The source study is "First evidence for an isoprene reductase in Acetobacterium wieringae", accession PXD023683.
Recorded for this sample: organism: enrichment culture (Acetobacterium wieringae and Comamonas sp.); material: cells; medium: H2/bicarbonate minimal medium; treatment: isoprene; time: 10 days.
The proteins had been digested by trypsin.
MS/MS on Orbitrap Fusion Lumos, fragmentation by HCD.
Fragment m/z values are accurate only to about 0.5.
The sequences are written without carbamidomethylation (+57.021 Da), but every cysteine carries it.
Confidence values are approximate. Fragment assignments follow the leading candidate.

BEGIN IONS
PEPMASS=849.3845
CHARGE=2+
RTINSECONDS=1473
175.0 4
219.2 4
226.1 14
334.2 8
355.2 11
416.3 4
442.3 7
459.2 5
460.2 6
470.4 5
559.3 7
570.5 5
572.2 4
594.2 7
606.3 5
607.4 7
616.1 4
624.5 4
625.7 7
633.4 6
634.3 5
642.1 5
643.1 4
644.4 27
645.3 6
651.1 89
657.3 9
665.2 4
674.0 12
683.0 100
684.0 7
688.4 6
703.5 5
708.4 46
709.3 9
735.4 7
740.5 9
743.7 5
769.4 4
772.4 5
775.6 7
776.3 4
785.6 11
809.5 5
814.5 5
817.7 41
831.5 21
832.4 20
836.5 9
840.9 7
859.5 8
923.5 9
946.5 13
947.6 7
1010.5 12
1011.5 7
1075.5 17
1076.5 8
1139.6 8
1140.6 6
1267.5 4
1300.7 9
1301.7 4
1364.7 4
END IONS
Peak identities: 683.0 is y12^2 | 708.4 is y6 | 644.4 is b12-18^2 | 674.0 is y12-18^2 | 1010.5 is y9 | 836.5 is y7 | 923.5 is y8 | 709.3 is y6 isotope | 740.5 is y13^2 | 1139.6 is y10 | 334.2 is b3 | 594.2 is y5-17 | 559.3 is b5 | 1011.5 is y9 isotope | 688.4 is b6 | 1140.6 is y10 isotope | 570.5 is y10^2 | 1364.7 is y12 | 219.2 is b2
Sequence: FADPQESSKPMSAM[Oxidation]R, 0.55 or FADPQESSKPM[Oxidation]SAMR, 0.45
Localization is not certain.
Observed mass: 1696.754 Da